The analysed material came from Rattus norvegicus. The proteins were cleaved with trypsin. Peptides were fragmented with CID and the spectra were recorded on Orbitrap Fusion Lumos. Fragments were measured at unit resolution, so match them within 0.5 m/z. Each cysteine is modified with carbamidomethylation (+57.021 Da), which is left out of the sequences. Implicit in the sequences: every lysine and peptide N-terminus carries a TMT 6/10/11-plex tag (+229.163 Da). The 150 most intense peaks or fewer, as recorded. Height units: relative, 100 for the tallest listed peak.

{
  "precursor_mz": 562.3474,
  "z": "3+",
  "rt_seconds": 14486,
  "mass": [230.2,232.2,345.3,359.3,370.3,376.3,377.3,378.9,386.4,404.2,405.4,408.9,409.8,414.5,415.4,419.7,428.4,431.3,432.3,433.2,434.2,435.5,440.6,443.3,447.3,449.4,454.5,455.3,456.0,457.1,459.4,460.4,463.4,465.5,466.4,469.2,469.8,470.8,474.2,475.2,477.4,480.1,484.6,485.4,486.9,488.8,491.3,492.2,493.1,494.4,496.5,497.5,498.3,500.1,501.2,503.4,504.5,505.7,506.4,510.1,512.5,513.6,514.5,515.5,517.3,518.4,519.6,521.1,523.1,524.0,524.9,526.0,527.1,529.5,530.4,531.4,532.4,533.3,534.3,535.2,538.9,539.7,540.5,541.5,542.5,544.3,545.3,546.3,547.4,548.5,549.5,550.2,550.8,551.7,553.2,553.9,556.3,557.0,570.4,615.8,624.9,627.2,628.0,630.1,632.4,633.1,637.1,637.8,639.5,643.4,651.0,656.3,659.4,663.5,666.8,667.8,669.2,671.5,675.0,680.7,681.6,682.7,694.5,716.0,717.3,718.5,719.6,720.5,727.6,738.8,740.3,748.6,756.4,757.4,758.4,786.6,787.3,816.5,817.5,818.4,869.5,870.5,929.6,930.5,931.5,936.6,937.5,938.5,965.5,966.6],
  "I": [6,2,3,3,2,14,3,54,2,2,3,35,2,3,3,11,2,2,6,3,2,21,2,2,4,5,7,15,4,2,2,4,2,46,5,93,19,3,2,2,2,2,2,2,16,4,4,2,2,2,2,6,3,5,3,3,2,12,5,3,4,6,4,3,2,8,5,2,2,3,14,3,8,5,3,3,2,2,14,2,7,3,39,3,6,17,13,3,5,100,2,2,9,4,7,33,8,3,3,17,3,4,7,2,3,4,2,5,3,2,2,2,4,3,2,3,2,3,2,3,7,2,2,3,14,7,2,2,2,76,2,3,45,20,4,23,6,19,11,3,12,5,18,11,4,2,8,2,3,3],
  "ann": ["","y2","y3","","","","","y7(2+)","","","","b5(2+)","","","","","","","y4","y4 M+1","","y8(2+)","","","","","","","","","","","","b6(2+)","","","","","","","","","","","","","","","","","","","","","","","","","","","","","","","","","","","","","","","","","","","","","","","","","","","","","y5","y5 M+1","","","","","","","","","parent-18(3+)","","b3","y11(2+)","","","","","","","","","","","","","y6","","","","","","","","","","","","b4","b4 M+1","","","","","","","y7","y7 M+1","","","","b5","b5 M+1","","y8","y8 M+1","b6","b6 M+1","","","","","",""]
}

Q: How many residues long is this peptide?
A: 13 residues long.

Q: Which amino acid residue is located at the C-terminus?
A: R, arginine.

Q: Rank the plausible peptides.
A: LLNFVLPNISLGR - 99%